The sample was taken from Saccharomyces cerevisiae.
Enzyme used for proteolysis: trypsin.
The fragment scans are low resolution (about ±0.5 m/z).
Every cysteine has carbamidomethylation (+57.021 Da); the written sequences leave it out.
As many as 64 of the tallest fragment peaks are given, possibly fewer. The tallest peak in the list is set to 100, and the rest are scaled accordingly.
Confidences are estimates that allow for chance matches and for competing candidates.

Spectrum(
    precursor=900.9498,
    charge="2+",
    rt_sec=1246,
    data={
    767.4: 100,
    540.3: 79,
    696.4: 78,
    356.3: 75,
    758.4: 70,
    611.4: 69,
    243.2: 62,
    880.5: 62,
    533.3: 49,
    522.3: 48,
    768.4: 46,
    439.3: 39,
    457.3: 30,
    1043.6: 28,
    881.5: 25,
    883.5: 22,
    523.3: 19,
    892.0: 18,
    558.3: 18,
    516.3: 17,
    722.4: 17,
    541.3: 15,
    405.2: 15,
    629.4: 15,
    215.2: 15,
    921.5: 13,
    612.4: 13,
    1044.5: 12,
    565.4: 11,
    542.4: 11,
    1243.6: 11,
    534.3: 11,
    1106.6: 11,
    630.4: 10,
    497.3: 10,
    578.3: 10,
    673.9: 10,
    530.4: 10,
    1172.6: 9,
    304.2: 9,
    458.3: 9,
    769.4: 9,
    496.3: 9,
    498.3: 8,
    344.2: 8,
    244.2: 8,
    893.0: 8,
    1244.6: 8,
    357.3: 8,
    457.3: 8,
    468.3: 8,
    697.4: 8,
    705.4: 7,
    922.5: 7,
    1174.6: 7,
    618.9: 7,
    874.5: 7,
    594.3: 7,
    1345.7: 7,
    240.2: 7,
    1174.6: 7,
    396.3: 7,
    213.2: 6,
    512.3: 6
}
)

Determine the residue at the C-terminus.
It is tyrosine (Y).

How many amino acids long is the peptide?
The peptide is 15 residues long.

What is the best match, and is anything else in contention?
ITNNVSEYLACIQIY
Est. probability: 90%

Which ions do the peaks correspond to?
mz,ion
767.4,y6
696.4,y5
758.4,b7
611.4,b6-H2O
880.5,y7
768.4,y6 iso1
1043.6,y8
881.5,y7 iso1
892.0,p-H2O 2+
405.2,y3-H2O
629.4,b6
215.2,b2
921.5,b8
1044.5,y8 iso1
542.4,b5
1172.6,y9
697.4,y5 iso1
922.5,b8 iso1

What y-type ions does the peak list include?
y5, y6, y7, y8 and y9.

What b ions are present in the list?
b2, b5, b6, b7 and b8.

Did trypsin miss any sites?
No site was missed.

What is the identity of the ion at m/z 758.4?
m/z 758.4 represents b7, namely the first 7 residues (ITNNVSE), charge 1+.